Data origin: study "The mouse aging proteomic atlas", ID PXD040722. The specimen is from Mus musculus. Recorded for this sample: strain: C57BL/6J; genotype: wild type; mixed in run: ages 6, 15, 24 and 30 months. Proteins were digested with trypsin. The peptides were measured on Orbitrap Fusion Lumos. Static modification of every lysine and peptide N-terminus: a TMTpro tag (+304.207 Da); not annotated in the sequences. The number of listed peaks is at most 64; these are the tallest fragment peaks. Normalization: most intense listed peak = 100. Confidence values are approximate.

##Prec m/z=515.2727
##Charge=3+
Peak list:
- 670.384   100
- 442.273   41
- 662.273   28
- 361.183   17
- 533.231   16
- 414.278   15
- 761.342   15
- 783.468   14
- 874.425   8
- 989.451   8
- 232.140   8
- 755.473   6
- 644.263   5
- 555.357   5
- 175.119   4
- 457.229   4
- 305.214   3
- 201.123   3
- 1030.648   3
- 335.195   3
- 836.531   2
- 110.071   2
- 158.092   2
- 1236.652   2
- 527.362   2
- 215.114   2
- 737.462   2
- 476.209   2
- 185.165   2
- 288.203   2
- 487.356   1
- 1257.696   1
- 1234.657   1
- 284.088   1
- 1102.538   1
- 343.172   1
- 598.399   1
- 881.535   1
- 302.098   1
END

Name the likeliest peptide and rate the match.
1. HIDLVEGDEGR: confident

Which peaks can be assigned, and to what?
Imm-H 110.071, y1-NH3 158.092, y1 175.119, y2-NH3 215.114, y2 232.140, internal-EGD-H2O 284.088, internal-EGD 302.098, tag ion 305.214, y3-H2O 343.172, y3 361.183, a1 414.278, b1 442.273, internal-DLVE 457.229, y4 476.209, a2 527.362, y5 533.231, b2 555.357, y6-H2O 644.263, y6 662.273, b3 670.384, a4 755.473, y7 761.342, b4 783.468, y8 874.425, y9 989.451, y10 1102.538

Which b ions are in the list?
b1, b2, b3 and b4.